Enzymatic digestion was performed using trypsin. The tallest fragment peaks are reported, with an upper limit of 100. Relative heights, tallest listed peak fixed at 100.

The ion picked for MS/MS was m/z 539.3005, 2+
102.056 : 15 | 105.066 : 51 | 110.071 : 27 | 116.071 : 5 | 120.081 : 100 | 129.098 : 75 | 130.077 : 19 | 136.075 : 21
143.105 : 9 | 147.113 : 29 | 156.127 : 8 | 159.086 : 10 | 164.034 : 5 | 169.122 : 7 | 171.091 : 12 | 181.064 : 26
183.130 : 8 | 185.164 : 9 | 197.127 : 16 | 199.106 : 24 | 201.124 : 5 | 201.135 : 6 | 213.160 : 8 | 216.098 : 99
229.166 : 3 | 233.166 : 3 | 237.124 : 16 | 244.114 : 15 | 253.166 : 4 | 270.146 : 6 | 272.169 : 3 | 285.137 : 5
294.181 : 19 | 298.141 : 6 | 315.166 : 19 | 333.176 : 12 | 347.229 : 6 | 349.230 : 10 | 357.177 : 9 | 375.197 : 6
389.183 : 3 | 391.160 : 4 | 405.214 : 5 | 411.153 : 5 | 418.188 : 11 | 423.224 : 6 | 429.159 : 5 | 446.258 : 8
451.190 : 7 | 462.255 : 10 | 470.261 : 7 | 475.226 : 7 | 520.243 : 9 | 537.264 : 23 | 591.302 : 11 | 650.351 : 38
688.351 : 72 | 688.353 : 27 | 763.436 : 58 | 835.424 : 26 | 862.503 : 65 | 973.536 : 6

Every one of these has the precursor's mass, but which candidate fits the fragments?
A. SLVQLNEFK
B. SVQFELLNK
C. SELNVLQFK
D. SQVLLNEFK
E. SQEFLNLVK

Choose D, SQVLLNEFK.

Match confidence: very strong
Peak assignments: immonium E 102.056, immonium F 120.081, y1 147.113, internal VL-CO 185.164, internal VL 213.160, b2 216.098, y2 294.181, b3-NH3 298.141, b3 315.166, internal LNE 357.177, internal NEF 391.160, y3-H2O 405.214, y3 423.224, internal LLNE 470.261, y4-NH3 520.243, y4 537.264, y5 650.351, y6 763.436, y7 862.503, y8-NH3 973.536